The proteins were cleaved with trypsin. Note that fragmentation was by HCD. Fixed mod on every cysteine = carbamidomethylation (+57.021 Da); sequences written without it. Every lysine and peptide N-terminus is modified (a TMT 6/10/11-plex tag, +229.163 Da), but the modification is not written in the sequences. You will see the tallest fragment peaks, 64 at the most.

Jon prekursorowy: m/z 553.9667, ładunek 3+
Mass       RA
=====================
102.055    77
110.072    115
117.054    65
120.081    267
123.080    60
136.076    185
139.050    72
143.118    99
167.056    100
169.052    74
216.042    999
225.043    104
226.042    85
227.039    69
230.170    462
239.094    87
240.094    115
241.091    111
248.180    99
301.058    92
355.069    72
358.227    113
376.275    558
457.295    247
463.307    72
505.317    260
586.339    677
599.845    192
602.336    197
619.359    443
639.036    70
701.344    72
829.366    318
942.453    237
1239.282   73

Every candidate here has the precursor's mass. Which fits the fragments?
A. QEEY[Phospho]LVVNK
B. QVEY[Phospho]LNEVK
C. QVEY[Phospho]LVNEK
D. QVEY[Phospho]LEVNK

C, i.e. QVEY[Phospho]LVNEK. b and y ions matched to peaks: 2 for A, 6 for B, 8 for C and 6 for D.

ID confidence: confident
Labelled peaks:
* 102.055 = imm E
* 136.076 = imm Y
* 216.042 = imm Y(ph)
* 230.170 = cleaved tag
* 358.227 = b1
* 376.275 = y1
* 457.295 = b2
* 505.317 = y2
* 586.339 = b3
* 602.336 = y3-17
* 619.359 = y3
* 829.366 = b4
* 942.453 = b5